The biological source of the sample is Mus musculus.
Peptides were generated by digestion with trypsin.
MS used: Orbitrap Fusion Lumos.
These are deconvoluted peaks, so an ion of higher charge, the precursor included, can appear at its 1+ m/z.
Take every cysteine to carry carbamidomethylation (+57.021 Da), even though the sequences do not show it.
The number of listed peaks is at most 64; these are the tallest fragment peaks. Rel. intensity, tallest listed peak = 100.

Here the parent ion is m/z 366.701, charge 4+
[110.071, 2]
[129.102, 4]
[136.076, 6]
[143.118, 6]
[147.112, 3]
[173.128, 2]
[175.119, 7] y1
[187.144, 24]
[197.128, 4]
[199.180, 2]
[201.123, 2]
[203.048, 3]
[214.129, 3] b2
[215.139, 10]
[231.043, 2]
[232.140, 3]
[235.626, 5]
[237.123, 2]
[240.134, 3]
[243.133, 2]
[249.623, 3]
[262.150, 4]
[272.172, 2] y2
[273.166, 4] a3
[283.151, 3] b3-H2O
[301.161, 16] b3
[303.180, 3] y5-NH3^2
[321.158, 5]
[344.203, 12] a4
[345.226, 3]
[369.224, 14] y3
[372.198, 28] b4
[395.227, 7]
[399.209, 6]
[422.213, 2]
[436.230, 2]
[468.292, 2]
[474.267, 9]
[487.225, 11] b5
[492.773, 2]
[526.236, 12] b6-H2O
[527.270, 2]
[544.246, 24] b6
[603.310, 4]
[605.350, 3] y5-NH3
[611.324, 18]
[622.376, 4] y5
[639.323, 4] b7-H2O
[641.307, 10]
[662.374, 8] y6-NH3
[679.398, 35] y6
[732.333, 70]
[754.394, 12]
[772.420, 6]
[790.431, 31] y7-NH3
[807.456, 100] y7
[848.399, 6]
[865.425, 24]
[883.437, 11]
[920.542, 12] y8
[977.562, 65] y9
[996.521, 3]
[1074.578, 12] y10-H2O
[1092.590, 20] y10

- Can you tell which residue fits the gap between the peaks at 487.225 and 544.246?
  Gap of 57.021 observed, consistent with residue mass 57.021 for glycine (G).

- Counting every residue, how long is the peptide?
  The peptide is 14 residues long.

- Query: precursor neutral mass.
  Computed: 1462.775 Da. Method: (m/z − 1.00728) × 4.

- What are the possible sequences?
  RGSADGLQGPRPPR
Estimated confidence: very strong, 99%

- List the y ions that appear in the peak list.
  y1, y2, y3, y5, y6, y7, y8, y9 and y10.

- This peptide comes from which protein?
  Programmed cell death protein 1 (Pdcd1, Q02242), residues 265 to 278.

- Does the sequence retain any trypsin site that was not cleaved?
  Uncut after R1; total 1.

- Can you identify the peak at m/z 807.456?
  It is y7 at m/z 807.456: the last 7 residues (QGPRPPR), charge 1+.